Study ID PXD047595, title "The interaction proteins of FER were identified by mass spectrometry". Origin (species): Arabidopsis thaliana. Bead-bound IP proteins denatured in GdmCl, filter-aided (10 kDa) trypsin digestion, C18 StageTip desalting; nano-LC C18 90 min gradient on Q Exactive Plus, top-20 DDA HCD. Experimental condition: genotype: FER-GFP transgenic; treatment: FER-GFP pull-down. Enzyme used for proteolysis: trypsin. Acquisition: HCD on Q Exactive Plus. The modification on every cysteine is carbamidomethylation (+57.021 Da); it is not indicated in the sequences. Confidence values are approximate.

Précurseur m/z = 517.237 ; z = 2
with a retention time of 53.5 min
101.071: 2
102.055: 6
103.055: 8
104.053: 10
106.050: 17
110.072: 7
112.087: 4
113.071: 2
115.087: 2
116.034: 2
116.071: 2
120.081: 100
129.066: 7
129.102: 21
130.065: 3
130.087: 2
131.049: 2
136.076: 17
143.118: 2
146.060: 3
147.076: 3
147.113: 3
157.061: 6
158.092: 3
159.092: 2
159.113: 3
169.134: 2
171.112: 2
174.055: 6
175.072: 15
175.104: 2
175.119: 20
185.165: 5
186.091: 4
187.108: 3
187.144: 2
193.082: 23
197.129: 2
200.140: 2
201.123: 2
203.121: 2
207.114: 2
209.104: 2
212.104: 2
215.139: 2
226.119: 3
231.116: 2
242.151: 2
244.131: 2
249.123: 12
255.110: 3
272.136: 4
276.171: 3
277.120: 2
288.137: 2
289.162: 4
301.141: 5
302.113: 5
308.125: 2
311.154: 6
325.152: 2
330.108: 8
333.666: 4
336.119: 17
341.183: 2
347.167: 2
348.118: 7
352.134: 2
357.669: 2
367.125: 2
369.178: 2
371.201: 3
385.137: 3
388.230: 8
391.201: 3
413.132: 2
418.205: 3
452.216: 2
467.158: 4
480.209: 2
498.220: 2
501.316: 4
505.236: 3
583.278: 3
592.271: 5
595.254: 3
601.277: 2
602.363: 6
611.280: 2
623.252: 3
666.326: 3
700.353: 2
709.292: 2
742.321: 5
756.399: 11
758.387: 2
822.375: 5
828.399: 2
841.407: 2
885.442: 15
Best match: FKDGYMVSS (prob. 98%)
Molecular formula: C46H68N10O15S
Monoisotopic mass: 1032.4586 Da
Intensity explained: 40%
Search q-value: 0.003
Measured neutral mass: 1032.459 Da
Peptide ends: one end was not made by the enzyme
Assigned peaks: 106.050 (y_1), 193.082 (y_2), 276.171 (b_2), 391.201 (b_3), 611.280 (b_5), 742.321 (b_6), 841.407 (b_7), 175.072 (y_2-18), 336.119 (int DGY), 352.134 (int GYM), 467.158 (int DGYM), 104.053 (immonium M), 120.081 (immonium F), 136.076 (immonium Y)